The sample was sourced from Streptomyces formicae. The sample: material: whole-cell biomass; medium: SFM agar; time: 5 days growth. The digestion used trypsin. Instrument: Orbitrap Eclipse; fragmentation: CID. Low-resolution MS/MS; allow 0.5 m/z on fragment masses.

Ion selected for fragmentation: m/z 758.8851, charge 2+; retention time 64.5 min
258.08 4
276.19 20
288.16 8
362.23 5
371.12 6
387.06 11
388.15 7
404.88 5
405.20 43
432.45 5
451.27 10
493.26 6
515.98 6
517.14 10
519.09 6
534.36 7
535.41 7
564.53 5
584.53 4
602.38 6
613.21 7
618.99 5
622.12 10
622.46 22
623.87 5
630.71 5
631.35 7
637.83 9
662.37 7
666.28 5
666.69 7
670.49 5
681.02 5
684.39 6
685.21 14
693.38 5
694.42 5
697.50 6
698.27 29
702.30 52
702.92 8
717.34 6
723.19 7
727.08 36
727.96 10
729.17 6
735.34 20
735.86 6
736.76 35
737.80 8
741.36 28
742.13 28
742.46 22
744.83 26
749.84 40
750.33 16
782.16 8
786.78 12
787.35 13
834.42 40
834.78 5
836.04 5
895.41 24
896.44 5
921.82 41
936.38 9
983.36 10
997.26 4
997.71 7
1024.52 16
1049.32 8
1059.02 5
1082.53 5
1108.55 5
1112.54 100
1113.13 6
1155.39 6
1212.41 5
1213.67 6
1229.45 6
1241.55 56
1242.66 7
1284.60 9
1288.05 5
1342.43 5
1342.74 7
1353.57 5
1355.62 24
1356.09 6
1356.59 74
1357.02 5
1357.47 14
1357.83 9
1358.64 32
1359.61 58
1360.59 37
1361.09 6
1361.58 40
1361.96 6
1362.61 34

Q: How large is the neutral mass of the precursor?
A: Applying (m/z − 1.00728) × 2 yields 1515.756 Da.

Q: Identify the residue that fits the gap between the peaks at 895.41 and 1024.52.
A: The two peaks differ by 129.11; this matches glutamate (E), residue mass 129.04.

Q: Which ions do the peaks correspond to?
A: y2 = 276.19, y3 = 405.20, y7 = 895.41, y8 = 1024.52, b1 = 362.23, b2 = 493.26, b3 = 622.46, b4 = 735.34, b5 = 834.42, b7 = 1112.54, b8 = 1241.55, b9 = 1342.74, y2-H2O = 258.08, y5-NH3 = 666.28, b4-H2O = 717.34, prec-H2O++ = 749.84, y7 isotope = 896.44, b8 isotope = 1242.66

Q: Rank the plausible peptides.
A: (+304.21)-GMEIVYDETR - secure, 99%

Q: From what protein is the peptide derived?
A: Carbamoyl phosphate synthase large chain (carB, A0A291Q485), residues 727 to 736.

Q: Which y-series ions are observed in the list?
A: y2, y3, y7 and y8.

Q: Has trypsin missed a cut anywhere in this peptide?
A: The peptide contains none.

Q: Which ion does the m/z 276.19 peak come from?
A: The ion y2 accounts for m/z 276.19: the last 2 residues (TR), charge 1+.